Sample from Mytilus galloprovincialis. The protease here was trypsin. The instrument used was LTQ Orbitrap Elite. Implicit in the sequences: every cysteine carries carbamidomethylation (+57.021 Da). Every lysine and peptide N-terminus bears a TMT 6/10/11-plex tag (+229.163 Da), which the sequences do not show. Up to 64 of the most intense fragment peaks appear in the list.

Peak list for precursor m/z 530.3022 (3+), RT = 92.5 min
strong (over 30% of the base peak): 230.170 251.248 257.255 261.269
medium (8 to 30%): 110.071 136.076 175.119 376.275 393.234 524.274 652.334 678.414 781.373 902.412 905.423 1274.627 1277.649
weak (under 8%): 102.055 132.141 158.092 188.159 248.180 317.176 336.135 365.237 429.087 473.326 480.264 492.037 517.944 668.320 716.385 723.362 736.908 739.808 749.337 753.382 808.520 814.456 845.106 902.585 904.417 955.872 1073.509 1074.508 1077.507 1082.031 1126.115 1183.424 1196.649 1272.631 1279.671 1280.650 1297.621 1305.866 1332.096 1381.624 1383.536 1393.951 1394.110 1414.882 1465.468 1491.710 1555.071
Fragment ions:
E immonium 102.055
Y immonium 136.076
cleaved tag 230.170
a1 365.237
y1 376.275
b1 393.234
b2 524.274
b3 652.334
y3-17 678.414
a4 753.382
b4 781.373
y4 808.520
Best hit: YMQEIYRK
Confidence: 95%
Calculated monoisotopic mass: 1587.8849 Da | Mass error: -0.1 ppm | Share of listed intensity explained: 23% | Protein match: Ribosomal protein L15 (MGAL_10B017926, A0A8B6GIJ9) | Organism: Mytilus galloprovincialis | Order taken from the database: I5-R7